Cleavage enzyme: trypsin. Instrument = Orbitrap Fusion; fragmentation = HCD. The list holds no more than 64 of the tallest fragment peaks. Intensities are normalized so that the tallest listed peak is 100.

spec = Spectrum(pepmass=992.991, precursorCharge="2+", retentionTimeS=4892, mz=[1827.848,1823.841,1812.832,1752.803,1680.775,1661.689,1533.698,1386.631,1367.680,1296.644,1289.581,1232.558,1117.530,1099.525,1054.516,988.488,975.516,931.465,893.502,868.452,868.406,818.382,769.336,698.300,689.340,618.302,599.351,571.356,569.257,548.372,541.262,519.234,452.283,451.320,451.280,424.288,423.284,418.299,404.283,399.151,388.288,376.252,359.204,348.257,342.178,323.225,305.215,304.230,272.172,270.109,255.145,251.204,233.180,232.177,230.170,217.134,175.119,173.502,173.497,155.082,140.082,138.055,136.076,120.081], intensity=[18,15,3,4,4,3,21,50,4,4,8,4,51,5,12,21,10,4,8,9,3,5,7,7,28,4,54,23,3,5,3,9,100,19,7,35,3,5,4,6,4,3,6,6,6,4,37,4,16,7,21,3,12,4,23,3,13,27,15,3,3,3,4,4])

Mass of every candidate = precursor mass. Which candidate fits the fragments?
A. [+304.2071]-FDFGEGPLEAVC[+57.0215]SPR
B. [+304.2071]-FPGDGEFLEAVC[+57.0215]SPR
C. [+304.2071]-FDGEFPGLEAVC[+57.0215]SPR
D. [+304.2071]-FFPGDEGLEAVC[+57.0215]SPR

D.

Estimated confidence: 0.99
Annotation: b1+ = 452.283; b2+ = 599.351; y10+ = 1117.530; y13+ = 1386.631; tag ion = 305.215; a1+ = 424.288; y6+ = 689.340; a2+ = 571.356; y14+ = 1533.698; y2-NH3+ = 255.145; y9+ = 988.488; y2+ = 272.172; y1+ = 175.119; b7+ = 1054.516; y4+ = 519.234; b5+ = 868.452; y12+ = 1289.581; int PGD = 270.109; int PGDE = 399.151; y3-NH3+ = 342.178; y3+ = 359.204; y10-H2O+ = 1099.525; y7+ = 818.382; y8+ = 931.465; y5+ = 618.302; Imm-F = 120.081; y11+ = 1232.558; b10+ = 1367.680; b9+ = 1296.644; int PG = 155.082; int PGDEGL = 569.257